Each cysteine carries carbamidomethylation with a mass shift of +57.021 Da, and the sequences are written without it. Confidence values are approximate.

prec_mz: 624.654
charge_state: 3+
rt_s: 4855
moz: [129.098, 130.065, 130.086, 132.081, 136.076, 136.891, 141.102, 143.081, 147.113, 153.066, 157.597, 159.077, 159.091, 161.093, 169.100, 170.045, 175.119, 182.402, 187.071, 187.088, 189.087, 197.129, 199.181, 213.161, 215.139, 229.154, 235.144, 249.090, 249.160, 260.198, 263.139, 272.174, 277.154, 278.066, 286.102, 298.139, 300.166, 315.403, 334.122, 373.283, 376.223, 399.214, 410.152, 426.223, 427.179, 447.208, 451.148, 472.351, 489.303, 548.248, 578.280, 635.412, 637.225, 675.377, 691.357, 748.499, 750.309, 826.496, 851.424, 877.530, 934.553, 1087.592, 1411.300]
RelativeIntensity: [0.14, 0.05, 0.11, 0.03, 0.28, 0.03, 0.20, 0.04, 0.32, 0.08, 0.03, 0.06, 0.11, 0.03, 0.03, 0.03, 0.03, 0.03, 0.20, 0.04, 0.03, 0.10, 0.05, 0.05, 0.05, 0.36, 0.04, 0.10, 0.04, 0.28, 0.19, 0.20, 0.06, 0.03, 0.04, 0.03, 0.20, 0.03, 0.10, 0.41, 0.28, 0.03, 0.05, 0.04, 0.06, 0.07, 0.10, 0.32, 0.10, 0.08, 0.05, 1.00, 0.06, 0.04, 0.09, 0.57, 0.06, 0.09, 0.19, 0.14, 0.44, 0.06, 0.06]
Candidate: LWM(+15.99)TSDSTGEIYVLLK
P(correct): 0.99
Other candidates: nothing close
Chemical formula: C85H134N18O27S
Monoisotopic mass: 1870.9387 Da
Bonds covered: 12 of 15
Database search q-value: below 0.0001
Protein: Pyrroloquinoline quinone-dependent pyranose dehydrogenase beta-propeller domain-containing protein (SMACR_09305, A0A8S8ZWW0)
Taxon: Sordaria macrospora
Observed mass: 1870.940 Da
Peaks accounted for:
130.086  y_1-17
136.076  imm. Y
147.113  y_1
159.077  int. TG
159.091  imm. W
161.093  int. TS-28
187.071  int. GE
189.087  int. TS
213.161  int. VL
235.144  int. YV-28
249.090  int. M(+15.99)T
249.160  int. IY-28
260.198  y_2
263.139  int. YV
272.174  a_2
277.154  int. IY
300.166  b_2
334.122  int. WM(+15.99)
373.283  y_3
376.223  int. IYV
447.208  b_3
451.148  int. M(+15.99)TSD
472.351  y_4
489.303  int. IYVL
548.248  b_4
635.412  y_5
748.499  y_6
750.309  b_6
877.530  y_7
934.553  y_8

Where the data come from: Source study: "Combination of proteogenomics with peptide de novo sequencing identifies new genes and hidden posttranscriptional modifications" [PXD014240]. The sample originates from Sordaria macrospora. Sample details: strain: R19027 (wild type); genotype: wild type; genome: PRJNA391581; material: mycelium; time: 7 days; medium: BMM liquid medium; method: trypsin digestion, pH 8. The protease used was trypsin.